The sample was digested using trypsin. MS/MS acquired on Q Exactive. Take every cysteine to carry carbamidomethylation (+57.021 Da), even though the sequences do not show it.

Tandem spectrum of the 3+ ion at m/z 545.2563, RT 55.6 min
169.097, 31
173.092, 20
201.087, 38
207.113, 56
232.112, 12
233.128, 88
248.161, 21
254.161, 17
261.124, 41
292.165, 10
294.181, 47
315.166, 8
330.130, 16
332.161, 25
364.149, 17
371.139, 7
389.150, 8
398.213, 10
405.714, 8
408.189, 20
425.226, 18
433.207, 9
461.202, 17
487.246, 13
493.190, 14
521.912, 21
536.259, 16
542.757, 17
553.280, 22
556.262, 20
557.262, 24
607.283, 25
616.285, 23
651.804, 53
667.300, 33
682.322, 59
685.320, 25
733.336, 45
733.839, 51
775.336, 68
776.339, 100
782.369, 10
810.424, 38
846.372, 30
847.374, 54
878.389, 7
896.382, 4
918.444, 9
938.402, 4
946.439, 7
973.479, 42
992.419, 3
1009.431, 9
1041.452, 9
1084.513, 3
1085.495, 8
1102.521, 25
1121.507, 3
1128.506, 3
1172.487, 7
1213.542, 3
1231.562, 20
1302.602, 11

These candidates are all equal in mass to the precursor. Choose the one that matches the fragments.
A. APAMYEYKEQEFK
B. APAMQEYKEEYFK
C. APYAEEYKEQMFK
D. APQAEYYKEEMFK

C.

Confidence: near certain, 99%
Ion assignments: 294.18 = y2 | 425.23 = y3 | 553.28 = y4 | 682.32 = y5 | 810.42 = y6 | 405.71 = y6^2 | 973.48 = y7 | 487.25 = y7^2 | 1102.52 = y8 | 1231.56 = y9 | 616.29 = y9^2 | 1302.60 = y10 | 651.80 = y10^2 | 733.34 = y11^2 | 169.10 = b2 | 332.16 = b3 | 536.26 = y4-NH3 | 1084.51 = y8-H2O | 1085.50 = y8-NH3 | 542.76 = y8-H2O^2 | 607.28 = y9-H2O^2 | 330.13 = int AEE | 364.15 = int YAE | 371.14 = int EQM-H2O | 389.15 = int EQM | 461.20 = int PYAE | 493.19 = int YAEE | 733.84 = y11^2 M+1